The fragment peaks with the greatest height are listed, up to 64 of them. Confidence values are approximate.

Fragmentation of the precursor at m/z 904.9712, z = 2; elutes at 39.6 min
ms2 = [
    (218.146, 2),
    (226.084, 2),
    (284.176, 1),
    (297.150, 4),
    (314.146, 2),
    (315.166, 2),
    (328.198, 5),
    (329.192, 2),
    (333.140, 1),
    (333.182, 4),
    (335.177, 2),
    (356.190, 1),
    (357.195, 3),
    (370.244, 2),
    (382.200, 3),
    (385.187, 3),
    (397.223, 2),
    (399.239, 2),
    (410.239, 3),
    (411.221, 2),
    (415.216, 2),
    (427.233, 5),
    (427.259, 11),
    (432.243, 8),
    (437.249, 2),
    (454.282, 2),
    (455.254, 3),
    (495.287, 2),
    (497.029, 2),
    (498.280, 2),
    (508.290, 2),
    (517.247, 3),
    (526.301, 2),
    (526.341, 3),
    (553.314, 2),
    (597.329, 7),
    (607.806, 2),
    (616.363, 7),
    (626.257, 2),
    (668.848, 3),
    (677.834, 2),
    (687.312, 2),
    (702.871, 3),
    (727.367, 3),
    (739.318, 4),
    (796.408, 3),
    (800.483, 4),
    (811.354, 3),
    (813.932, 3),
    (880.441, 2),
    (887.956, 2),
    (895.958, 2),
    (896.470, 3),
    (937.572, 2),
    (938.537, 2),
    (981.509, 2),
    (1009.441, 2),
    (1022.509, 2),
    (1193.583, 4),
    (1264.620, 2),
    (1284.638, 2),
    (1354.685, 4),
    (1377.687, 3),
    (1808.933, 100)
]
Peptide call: GGAGLVAAC[+57.0215]DHALALVDAK
Estimated confidence: 99%
Competing matches: none found
Calculated mass: 1807.9251 Da
Precursor mass error: +1.5 ppm
Backbone bonds with an ion: 10 of 18
Termini: one end was not made by the enzyme
Residues whose order the peaks leave open: G1-L5, C9-H11, A12-L13, A18-K19
Fragment assignments:
  218.15 y2
  315.17 y3-H2O
  328.20 a5
  333.18 y3
  356.19 b5
  415.22 y4-NH3
  432.24 y4
  437.25 b6-H2O
  455.25 b6
  508.29 b7-H2O
  526.30 b7
  597.33 b8
  616.36 y6
  668.85 y13-H2O²⁺
  677.83 y13²⁺
  727.37 y14²⁺
  796.41 b17²⁺
  800.48 y8
  895.96 parent-H2O²⁺
  896.47 parent-NH3²⁺
  1009.44 b11
  1193.58 b13
  1264.62 b14
  1354.69 y13
  1377.69 b15
  1808.93 parent

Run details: The biological source of the sample is Caulobacter vibrioides NA1000. Conditions of this sample: strain: NA1000; medium: PYE. Proteolysis was carried out with trypsin. Instrument: timsTOF Pro.